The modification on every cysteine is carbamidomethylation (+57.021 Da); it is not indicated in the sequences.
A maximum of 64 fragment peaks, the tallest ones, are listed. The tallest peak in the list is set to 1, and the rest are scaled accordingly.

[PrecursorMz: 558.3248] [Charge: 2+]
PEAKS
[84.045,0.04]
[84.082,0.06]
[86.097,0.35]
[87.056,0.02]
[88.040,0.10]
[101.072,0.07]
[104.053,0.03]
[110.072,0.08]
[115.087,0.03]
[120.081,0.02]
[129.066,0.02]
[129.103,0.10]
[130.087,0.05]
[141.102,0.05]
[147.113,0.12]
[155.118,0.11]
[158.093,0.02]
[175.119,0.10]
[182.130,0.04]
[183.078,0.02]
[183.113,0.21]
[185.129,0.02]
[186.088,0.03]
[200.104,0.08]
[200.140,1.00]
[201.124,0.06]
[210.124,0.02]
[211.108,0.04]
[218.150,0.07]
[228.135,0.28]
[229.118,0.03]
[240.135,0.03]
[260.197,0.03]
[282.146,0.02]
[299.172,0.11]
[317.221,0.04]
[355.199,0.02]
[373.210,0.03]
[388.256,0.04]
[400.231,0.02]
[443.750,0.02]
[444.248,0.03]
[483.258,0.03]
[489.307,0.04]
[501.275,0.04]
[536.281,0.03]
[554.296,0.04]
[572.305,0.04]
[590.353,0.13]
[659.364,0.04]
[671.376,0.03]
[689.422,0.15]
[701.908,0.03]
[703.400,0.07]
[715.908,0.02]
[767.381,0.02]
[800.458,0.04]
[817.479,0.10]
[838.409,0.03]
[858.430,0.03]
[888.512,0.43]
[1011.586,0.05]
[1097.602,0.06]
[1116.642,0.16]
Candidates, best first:
1) NIAQVTTAVAK [high, 99%]
Modifications: none; Elemental formula: C48H86N14O16; Intensity explained: 66%; Bonds covered: 9 of 10; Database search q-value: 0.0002; Source protein: histidine kinase (barA1, A0ABY3YRU7); Position in protein: 214-224; Species: Streptomyces rimosus; Observed mass: 1114.635 Da; Order not shown by the fragments: N1-I2
Identified fragments: 147.113 (y1), 218.150 (y2), 317.221 (y3), 388.256 (y4), 489.307 (y5), 590.353 (y6), 689.422 (y7), 817.479 (y8), 888.512 (y9), 228.135 (b2), 299.172 (b3), 129.103 (y1-H2O), 130.087 (y1-NH3), 201.124 (y2-NH3), 800.458 (y8-NH3), 210.124 (b2-H2O), 211.108 (b2-NH3), 282.146 (b3-NH3), 87.056 (a1), 200.140 (a2), 185.129 (internal-IA), 200.104 (internal-AQ), 373.210 (internal-VTTA), 84.045 (Imm-Q-NH3), 84.082 (Imm-K-NH3), 86.097 (Imm-L/I), 101.072 (Imm-Q)

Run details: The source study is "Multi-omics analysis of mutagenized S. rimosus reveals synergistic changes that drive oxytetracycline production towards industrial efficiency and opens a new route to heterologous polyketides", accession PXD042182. Sample source (organism): Streptomyces rimosus subsp. rimosus. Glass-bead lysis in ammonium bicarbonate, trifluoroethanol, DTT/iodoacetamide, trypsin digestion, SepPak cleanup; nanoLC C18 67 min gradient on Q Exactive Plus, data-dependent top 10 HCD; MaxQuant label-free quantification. The protease here was trypsin. Note that fragments of known charge are reported as if singly charged.